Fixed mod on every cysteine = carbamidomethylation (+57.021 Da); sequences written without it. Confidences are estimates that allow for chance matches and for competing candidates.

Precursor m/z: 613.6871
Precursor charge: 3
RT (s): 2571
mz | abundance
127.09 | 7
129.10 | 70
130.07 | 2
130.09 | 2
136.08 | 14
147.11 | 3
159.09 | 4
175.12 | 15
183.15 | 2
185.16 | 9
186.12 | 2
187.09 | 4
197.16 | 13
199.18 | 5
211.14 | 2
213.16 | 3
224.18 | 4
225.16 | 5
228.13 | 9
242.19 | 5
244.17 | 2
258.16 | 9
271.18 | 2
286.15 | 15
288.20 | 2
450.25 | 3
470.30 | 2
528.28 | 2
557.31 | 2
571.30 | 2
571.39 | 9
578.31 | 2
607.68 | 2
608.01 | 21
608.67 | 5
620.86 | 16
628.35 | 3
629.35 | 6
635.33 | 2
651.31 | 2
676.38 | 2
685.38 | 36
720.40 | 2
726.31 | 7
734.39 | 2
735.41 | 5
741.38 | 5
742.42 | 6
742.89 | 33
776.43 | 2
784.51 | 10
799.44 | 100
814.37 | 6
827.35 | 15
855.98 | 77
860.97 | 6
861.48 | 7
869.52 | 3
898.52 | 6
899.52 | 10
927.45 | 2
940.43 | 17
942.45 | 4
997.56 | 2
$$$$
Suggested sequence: KLLDEGRAGDNVGLLLR, very strong, 99%
Calculated mass: 1838.0374 Da
Precursor error: +1.1 ppm
Source protein: Elongation factor Tu (tuf, Q0RRS3)
Taxon: Frankia alni
Stretches of unproven order: G6-G9, N11-V12, G13-L15
Peak annotations: y1 = 175.12, b2-H2O = 224.18, b2-NH3 = 225.16, b2 = 242.19, y2-NH3 = 271.18, y2 = 288.20, b10^2 = 528.28, y5 = 571.39, parent-H2O^3 = 607.68, parent-NH3^3 = 608.01, y12^2 = 620.86, y13-H2O^2 = 676.38, y13^2 = 685.38, y14^2 = 742.89, b15^2 = 776.43, y7 = 784.51, y15^2 = 799.44, y16^2 = 855.98, y8 = 899.52

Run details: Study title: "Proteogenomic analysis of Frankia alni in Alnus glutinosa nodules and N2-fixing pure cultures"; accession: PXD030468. The sample was obtained from Frankia alni. The sample: strain: ACN14a. Proteins were cut into peptides with trypsin. The experiment used Q Exactive HF as its mass spectrometer.